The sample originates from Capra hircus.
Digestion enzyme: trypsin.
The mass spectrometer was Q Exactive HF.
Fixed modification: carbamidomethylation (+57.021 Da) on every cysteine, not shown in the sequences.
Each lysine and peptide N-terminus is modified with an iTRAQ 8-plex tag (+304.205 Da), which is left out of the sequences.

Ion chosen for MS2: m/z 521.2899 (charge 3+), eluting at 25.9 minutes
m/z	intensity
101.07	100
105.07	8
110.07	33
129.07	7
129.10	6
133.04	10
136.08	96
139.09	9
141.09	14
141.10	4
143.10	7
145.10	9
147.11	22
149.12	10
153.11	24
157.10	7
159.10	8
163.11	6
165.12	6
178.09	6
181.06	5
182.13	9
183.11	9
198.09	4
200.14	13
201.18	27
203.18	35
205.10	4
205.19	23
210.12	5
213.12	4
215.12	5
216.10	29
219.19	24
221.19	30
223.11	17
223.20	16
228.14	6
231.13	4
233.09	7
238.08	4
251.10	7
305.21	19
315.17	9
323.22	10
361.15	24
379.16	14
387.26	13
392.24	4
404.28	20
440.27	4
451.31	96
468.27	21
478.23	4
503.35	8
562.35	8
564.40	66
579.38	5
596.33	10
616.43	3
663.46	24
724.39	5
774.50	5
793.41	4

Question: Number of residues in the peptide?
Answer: Number of residues: 7.

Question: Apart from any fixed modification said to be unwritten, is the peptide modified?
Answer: No modification to report.

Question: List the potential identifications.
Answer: {"YQQCVQK": "90%"}

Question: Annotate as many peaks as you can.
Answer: y(1) at 451.31, y(2) at 579.38, b(1) at 468.27, b(2) at 596.33, b(3) at 724.39, y(2)-NH3 at 562.35, a(1) at 440.27, immonium Q at 101.07, immonium C(cam) at 133.04, immonium Y at 136.08, intact tag at 305.21

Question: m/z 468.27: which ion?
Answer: m/z 468.27 corresponds to b(1), i.e. the first residue (Y), charge 1+.

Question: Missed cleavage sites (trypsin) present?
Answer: None were missed.

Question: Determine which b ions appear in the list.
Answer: b1, b2 and b3.

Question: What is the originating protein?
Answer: TP53-regulated inhibitor of apoptosis 1 (A0A8C2RF75), residues 109 to 115; number of other genes with the same peptide: 1.